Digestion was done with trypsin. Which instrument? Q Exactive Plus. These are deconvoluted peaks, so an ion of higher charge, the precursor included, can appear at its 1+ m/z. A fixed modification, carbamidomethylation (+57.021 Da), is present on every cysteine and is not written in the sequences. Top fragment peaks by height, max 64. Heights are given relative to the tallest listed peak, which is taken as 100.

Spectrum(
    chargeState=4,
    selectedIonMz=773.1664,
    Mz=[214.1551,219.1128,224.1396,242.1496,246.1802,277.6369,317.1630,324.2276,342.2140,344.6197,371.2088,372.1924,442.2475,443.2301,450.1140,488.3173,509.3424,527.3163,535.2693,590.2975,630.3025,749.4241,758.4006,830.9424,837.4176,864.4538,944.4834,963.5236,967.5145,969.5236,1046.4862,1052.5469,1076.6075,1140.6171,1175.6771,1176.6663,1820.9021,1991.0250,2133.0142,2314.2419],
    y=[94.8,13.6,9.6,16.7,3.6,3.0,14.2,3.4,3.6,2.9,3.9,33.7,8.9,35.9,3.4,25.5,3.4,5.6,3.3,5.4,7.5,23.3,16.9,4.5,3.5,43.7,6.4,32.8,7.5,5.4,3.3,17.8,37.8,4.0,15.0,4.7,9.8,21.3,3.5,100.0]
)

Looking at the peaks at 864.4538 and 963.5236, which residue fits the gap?
Observed 99.0698, residue mass 99.0684, matched to valine (V).

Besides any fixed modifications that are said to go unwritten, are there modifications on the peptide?
No, nothing to report.

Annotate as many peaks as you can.
246.1802	y2
488.3173	y5
749.4241	y7
864.4538	y8
963.5236	y9
1076.6075	y10
1175.6771	y11
830.9424	y15(2+)
1820.9021	y16
1991.0250	y18
1052.5469	y19(2+)
2314.2419	y21
242.1496	b2
224.1396	b2-18
371.2088	b3-18
372.1924	b3-17
442.2475	b4-18
443.2301	b4-17
630.3025	b6-18
758.4006	b7-18
969.5236	b9-17
214.1551	a2
219.1128	internal FA
317.1630	internal MGK
324.2276	internal PIL
342.2140	internal GGKV

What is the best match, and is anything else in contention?
QIFAMGKPILGICYGHQVLVDNFGGKVK (confident)